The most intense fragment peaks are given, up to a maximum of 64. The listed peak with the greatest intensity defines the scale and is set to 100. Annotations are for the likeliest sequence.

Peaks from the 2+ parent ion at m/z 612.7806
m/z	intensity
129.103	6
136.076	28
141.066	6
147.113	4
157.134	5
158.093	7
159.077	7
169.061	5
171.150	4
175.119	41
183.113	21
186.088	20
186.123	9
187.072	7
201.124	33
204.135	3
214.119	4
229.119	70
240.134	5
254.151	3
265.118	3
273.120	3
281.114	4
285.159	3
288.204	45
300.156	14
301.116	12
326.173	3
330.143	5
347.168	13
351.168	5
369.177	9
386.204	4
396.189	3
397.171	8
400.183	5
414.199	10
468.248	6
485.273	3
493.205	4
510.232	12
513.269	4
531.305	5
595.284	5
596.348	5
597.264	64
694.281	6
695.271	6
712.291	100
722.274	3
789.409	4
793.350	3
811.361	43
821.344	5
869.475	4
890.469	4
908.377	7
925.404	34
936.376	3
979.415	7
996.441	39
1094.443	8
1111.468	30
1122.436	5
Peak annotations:
mz,ion
712.291,y6
229.119,b2
597.264,y5
811.361,y7
175.119,y1
996.441,y9
925.404,y8
201.124,a2
1111.468,y10
136.076,immonium Y
186.088,internal AN
300.156,b3
347.168,y3
510.232,y4
301.116,internal DAN
414.199,b4
186.123,internal NV-CO
1094.443,y10-NH3
397.171,b4-NH3
158.093,y1-NH3
908.377,y8-NH3
187.072,internal DA
979.415,y9-NH3
159.077,internal DA-CO
695.271,y6-NH3
694.281,y6-H2O
330.143,y3-NH3
400.183,internal DANV
214.119,internal NV
386.204,a4
513.269,b5
493.205,y4-NH3
273.120,y2-NH3
285.159,internal ANV
793.350,y7-H2O
485.273,a5
396.189,b4-H2O
Interpretation: LDANVDSYGDR
P(correct): 99%
Lower-ranked matches: none in contention
Monoisotopic mass: 1223.5418 Da | Share of listed intensity explained: 79% | Bond coverage: 9 of 10 | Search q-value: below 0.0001 | Species: Bombyx mori | Measured neutral mass: 1223.547 Da | Order taken from the database: G9-D10

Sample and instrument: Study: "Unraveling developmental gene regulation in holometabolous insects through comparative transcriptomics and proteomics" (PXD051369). Taxonomy: Bombyx mori. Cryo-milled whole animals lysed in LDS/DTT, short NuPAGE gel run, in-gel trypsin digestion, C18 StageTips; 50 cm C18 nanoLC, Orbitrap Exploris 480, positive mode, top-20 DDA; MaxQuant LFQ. Sample conditions: material: whole animal; time: pupa, day 3 post-pupation; stage: pupa. Protease for the digest: trypsin. Acquisition: HCD on Orbitrap Exploris 480.